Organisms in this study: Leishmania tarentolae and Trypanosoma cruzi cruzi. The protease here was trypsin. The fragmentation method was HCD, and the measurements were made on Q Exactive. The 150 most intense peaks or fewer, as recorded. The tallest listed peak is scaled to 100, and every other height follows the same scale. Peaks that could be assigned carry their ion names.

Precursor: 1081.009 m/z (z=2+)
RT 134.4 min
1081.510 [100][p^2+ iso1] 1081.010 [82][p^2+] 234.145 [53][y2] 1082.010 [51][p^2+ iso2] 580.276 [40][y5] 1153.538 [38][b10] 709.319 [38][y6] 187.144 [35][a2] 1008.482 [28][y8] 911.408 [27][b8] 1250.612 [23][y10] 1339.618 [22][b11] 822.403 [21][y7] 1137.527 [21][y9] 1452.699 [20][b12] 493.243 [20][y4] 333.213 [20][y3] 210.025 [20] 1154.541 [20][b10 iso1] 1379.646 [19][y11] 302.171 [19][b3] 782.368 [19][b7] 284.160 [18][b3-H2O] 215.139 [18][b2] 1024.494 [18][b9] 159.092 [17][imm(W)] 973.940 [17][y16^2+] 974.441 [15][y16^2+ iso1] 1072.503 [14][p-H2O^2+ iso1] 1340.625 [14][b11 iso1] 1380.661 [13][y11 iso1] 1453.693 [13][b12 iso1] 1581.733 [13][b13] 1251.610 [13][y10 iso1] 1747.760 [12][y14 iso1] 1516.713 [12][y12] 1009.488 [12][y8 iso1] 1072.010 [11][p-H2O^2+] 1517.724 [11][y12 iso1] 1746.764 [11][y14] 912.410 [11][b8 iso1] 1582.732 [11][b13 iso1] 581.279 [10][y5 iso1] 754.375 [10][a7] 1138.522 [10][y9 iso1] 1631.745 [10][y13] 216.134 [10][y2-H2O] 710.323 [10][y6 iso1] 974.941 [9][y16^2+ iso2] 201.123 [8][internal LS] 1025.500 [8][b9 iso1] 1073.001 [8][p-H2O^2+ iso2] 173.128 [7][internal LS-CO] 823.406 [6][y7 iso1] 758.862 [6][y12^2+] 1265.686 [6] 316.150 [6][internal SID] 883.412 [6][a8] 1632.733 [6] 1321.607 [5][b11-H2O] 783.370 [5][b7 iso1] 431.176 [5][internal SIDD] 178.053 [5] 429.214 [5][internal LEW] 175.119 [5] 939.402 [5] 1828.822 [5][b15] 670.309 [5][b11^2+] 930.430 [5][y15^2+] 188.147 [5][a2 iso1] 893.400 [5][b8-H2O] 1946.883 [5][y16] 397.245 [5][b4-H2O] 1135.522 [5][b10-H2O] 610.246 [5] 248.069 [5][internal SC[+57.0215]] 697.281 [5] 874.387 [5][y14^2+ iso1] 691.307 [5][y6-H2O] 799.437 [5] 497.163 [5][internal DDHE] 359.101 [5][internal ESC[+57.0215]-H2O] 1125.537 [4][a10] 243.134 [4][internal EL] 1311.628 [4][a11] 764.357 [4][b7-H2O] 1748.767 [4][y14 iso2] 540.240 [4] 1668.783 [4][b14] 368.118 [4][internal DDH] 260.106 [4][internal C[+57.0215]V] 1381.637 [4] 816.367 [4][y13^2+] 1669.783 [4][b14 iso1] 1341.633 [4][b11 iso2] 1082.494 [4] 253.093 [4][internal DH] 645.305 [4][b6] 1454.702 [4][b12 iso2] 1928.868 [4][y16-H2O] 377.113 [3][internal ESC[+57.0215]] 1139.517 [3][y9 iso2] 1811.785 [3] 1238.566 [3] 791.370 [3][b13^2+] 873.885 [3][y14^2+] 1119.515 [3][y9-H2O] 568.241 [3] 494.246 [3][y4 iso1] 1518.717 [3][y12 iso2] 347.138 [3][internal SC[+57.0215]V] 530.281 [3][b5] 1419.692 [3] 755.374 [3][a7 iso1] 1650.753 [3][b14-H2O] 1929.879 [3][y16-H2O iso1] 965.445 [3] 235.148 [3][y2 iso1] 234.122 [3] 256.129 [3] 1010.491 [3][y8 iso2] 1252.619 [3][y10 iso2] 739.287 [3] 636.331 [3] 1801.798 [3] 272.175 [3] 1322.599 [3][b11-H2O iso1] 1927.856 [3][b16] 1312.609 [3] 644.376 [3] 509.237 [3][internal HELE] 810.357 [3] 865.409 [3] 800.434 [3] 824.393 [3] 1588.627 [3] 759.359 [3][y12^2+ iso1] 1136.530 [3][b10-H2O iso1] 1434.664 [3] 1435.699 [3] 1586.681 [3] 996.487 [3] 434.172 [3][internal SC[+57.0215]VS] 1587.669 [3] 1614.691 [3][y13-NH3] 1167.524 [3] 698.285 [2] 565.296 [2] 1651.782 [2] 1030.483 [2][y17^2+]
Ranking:
1. TLSIDDHELEWIESC[+57.0215]VSK	very strong
Theoretical neutral mass: 2160.0045 Da
Matched intensity: 90%
Bonds covered: 16 of 17
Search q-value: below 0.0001
Species: Leishmania tarentolae
Neutral mass: 2160.003 Da
Stretches of unproven order: S17-K18